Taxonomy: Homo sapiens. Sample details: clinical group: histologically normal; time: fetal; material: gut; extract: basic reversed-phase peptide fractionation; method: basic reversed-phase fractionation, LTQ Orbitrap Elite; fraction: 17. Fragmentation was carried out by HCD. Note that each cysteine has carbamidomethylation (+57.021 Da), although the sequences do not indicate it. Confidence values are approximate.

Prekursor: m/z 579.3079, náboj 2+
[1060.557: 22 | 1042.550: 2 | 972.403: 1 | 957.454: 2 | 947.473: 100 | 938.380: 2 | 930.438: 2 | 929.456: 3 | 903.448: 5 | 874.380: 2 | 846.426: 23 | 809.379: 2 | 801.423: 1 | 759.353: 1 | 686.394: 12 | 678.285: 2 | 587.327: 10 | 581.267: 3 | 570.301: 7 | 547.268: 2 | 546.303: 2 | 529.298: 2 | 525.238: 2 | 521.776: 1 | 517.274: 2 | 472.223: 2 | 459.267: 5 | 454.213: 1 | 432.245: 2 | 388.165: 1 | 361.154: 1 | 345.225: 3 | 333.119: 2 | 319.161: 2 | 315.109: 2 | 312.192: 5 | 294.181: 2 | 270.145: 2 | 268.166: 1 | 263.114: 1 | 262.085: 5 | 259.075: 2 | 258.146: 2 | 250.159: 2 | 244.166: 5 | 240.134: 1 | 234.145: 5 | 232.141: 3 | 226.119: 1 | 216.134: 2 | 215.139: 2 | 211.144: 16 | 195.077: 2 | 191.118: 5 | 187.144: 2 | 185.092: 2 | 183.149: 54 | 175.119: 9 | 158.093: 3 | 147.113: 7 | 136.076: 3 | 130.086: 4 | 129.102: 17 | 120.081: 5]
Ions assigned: y(1)-NH3 = 158.093, y(1) = 175.119, a(2) = 183.149, int IT-CO = 187.144, b(2) = 211.144, int IT = 215.139, int TC = 262.085, b(3)-H2O = 294.181, b(3) = 312.192, y(3) = 345.225, int TCV = 361.154, int CVQ = 388.165, b(4)-H2O = 454.213, y(4) = 459.267, b(4) = 472.223, y(9)-H2O²⁺ = 521.776, precursor-H2O²⁺ = 570.301, y(5) = 587.327, y(6) = 686.394, y(7) = 846.426, y(8)-H2O = 929.456, y(8) = 947.473, y(9)-H2O = 1042.550, y(9) = 1060.557
Proposed peptides:
1. PITCVQNGLR: 0.99
Bond coverage: 8 of 9 | Protein match: Collagen alpha-1(I) chain (COL1A1, P02452) | Location: 37-46 | Species: Homo sapiens